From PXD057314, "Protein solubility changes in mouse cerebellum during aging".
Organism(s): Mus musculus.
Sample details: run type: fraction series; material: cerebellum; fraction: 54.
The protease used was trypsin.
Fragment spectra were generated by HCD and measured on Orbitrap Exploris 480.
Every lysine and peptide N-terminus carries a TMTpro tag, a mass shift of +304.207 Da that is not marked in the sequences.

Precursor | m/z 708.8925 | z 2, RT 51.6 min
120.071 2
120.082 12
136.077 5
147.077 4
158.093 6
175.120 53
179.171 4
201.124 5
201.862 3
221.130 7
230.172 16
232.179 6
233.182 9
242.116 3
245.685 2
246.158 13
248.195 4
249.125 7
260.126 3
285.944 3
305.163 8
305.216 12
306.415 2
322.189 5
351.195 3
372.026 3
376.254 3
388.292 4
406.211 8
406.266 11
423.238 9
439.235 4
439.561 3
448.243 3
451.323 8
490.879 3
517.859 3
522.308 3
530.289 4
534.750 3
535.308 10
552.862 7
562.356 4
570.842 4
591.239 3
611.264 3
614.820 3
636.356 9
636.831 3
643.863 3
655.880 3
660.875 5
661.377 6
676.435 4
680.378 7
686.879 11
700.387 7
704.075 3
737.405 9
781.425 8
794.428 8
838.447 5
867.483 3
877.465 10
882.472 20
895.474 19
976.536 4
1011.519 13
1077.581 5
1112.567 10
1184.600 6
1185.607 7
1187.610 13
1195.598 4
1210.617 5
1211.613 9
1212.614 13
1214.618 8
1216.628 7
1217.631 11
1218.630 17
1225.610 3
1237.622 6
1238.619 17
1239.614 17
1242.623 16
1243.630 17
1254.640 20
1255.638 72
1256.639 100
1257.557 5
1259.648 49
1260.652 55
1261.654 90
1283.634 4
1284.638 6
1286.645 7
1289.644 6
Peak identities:
120.082: immonium F
158.093: y1-NH3
175.120: y1
242.116: int TTG-H2O
260.126: int TTG
305.163: y2-NH3
305.216: intact tag
322.189: y2
406.211: y3-NH3
406.266: b1
423.238: y3
522.308: y4
535.308: b2
636.356: b3
680.378: y6
737.405: b4
781.425: y7
794.428: b5
867.483: a6
877.465: b6-H2O
882.472: y8
895.474: b6
976.536: b7-H2O
1011.519: y9
1077.581: b8-H2O
Putative peptide: TETTGTVTFR, confident
Calculated mass: 1415.7581 Da
Error: +8.7 ppm
Bond coverage: 9 of 9
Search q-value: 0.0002
From protein: Tectonic-like complex member MKS1 (Mks1, Q5SW45)
Observed mass: 1415.770 Da
Order taken from the database: none